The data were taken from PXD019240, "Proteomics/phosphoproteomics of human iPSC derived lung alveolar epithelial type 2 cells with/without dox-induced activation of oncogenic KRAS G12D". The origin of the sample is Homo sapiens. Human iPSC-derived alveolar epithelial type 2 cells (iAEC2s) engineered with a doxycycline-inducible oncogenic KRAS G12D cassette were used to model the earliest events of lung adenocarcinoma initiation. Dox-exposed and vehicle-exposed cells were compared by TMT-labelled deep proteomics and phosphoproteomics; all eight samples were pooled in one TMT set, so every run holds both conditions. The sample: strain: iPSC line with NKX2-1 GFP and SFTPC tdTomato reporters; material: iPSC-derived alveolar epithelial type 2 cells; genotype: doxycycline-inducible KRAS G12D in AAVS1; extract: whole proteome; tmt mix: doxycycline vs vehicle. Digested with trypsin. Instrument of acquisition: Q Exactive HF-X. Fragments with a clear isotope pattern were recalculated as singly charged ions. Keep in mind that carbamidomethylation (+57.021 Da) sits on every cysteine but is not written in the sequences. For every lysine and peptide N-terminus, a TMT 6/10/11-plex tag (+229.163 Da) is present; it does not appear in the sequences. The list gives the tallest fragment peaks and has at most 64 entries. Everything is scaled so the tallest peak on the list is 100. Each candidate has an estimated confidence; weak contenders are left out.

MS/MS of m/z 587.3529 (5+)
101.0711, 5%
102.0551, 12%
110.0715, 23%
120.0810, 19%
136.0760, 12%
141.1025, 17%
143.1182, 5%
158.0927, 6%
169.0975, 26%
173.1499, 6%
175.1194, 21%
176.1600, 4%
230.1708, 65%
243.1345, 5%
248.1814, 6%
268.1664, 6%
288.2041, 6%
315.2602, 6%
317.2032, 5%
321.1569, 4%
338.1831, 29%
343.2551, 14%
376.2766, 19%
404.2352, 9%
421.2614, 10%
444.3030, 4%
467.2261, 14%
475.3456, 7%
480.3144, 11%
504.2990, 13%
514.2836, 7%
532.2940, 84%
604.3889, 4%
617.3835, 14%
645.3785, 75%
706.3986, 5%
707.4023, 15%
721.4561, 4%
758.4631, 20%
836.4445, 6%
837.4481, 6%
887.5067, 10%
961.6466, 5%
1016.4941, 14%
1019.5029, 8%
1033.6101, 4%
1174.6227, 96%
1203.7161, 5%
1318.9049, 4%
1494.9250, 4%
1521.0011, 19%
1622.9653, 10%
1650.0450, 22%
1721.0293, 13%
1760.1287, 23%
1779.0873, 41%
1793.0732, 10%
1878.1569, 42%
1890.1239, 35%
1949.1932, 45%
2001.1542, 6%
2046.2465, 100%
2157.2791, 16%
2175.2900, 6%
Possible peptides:
  SSQLLEPAVEETTKKEVK, 99%
Calculated mass: 2931.7304 Da
Matched intensity: 60%
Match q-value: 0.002
Organism: Homo sapiens
Precursor neutral mass: 2931.728 Da
Ions assigned: 101.0711 -> Imm-Q, 102.0551 -> Imm-E, 141.1025 -> PA-CO internal, 169.0975 -> PA internal, 230.1708 -> cleaved tag, 243.1345 -> LE internal, 268.1664 -> PAV internal, 317.2032 -> b1, 376.2766 -> y1, 404.2352 -> b2, 475.3456 -> y2, 504.2990 -> a3, 514.2836 -> b3-H2O, 532.2940 -> b3, 604.3889 -> y3, 617.3835 -> a4, 645.3785 -> b4, 758.4631 -> b5, 887.5067 -> b6, 961.6466 -> y4, 1318.9049 -> y5, 1521.0011 -> y7, 1650.0450 -> y8, 1779.0873 -> y9, 1878.1569 -> y10, 1949.1932 -> y11, 2046.2465 -> y12, 2157.2791 -> y13-H2O, 2175.2900 -> y13